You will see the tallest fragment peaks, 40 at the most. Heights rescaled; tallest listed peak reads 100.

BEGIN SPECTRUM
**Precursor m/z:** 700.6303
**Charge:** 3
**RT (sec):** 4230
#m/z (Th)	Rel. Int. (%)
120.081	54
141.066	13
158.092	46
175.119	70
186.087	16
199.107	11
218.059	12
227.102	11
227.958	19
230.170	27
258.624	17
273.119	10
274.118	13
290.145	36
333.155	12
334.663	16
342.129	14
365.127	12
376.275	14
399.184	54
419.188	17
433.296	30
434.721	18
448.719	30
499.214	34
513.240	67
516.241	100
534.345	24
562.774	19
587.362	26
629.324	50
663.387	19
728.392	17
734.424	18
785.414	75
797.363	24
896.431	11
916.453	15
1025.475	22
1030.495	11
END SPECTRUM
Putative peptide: NAFGC[+57.0215]FDEENMGVLPEDR
Posterior probability: 99%
Mods: carbamidomethylation on C5; Calculated monoisotopic mass: 2098.8724 Da; Precursor error: -1.6 ppm; Source protein: Myosin regulatory light chain sqh (sqh, P40423); Protein's organism: Drosophila melanogaster
Marked peaks: 175.119 y1+ +R, 290.145 y2+ +D, 419.188 y3+ +E, 516.241 y4+ +P, 258.624 y4++, 629.324 y5+ +L, 728.392 y6+ +V, 785.414 y7+ +G, 916.453 y8+ +M, 1030.495 y9+ +N, 186.087 b2+ +NA, 333.155 b3+ +F, 273.119 y2-NH3+, 499.214 y4-NH3+, 158.092 a2+, 199.107 int PE-CO, 218.059 int GC[+57.0215], 227.102 int PE, 342.129 int PED, 365.127 int FGC[+57.0215], 120.081 F immonium

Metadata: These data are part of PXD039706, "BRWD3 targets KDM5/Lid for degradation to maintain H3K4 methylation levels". The sample was prepared from Drosophila melanogaster. The sample: material: embryos; time: 18-24 h after egg laying; extract: anti-HA immunoprecipitation; mixed conditions: BRWD3-HA IP and Oregon-R control IP, 3 replicates each. The enzyme used for digestion was trypsin. MS instrument: Orbitrap Fusion | fragmentation: HCD.